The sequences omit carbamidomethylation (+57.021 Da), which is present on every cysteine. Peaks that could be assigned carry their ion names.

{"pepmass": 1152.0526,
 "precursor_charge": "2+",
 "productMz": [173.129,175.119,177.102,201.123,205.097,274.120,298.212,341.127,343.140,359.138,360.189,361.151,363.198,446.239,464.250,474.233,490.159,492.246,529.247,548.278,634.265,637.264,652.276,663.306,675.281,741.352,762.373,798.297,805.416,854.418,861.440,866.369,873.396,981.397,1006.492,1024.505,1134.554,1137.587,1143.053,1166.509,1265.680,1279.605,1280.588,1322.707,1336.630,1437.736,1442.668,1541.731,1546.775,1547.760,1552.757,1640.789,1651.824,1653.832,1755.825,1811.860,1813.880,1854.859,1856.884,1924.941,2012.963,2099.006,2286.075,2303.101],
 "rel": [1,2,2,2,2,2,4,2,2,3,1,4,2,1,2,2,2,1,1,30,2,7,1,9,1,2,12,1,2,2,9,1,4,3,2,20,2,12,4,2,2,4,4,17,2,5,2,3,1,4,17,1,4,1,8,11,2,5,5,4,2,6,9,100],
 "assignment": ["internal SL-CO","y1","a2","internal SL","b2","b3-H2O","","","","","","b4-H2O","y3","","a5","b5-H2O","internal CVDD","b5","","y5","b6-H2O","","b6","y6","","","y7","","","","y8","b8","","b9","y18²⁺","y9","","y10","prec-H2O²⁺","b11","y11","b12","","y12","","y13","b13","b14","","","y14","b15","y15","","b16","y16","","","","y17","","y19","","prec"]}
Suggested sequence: GFSSLCVDDGKIYVVDGQTSR [near certain, 99%]
Modifications: only the fixed ones | Bond coverage: 17 of 20 | Protein: Uncharacterized protein (NEMVEDRAFT_v1g245614, A7SJ78) | Protein positions: 371-391 | Protein's organism: Nematostella vectensis | Order not shown by the fragments: G1-F2, G17-Q18, T19-S20

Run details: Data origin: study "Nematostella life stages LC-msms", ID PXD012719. Organism: Nematostella vectensis. The digest was prepared with trypsin. The data come from Q Exactive. Multiply charged fragments may be listed at their singly charged m/z, since the data were charge-deconvoluted.